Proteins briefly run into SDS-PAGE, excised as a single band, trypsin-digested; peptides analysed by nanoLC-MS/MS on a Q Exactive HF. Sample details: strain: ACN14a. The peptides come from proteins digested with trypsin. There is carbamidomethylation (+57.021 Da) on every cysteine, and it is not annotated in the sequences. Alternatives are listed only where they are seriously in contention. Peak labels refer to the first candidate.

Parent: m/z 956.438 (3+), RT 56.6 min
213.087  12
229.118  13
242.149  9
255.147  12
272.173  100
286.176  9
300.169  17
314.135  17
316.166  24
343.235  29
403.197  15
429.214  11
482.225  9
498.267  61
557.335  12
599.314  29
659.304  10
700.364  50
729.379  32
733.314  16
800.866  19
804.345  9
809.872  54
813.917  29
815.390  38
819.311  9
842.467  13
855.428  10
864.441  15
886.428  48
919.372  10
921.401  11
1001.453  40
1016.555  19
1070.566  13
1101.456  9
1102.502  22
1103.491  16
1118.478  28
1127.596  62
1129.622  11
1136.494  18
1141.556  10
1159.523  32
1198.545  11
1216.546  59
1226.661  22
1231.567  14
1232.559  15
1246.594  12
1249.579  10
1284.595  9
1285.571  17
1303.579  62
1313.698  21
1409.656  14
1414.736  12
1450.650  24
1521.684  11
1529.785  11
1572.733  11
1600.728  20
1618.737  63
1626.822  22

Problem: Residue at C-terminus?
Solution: Arginine (R)

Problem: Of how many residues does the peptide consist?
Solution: The peptide has 26 residues.

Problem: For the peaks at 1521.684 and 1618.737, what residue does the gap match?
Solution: Between the peaks lies a gap of 97.053, matching proline (P), for which the residue mass is 97.053.

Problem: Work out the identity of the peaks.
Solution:
| m/z | ion |
|---|---|
| 272.17 | y2 |
| 498.27 | y4 |
| 599.31 | y5 |
| 700.36 | y6 |
| 815.39 | y7 |
| 886.43 | y8 |
| 1001.45 | y9 |
| 1102.50 | y10 |
| 1159.52 | y11 |
| 1216.55 | y12 |
| 1303.58 | y13 |
| 1450.65 | y14 |
| 1521.68 | y15 |
| 1618.74 | y16 |
| 809.87 | y16++ |
| 300.17 | b2 |
| 429.21 | b3 |
| 659.30 | b5 |
| 921.40 | b7 |
| 1136.49 | b9 |
| 1249.58 | b10 |
| 255.15 | y2-NH3 |
| 1198.55 | y12-H2O |
| 1285.57 | y13-H2O |
| 1600.73 | y16-H2O |
| 800.87 | y16-H2O++ |
| 1118.48 | b9-H2O |
| 1231.57 | b10-H2O |
| 1232.56 | b10-NH3 |
| 316.17 | internal-PAF |
| 403.20 | internal-PAFS |

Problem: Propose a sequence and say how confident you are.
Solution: WIETEFDNTIPAFSGGTDADTTPEPR
Assignment confidence: 0.99

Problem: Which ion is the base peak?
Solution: You are looking at y2 at m/z 272.173, which corresponds to the last 2 residues (PR), charge 1+.

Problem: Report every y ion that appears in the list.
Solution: y2, y4, y5, y6, y7, y8, y9, y10, y11, y12, y13, y14, y15 and y16.

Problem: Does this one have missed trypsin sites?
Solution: Zero.

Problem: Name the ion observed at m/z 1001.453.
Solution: The peak at m/z 1001.453 belongs to y9, i.e. the last 9 residues (DADTTPEPR), charge 1+.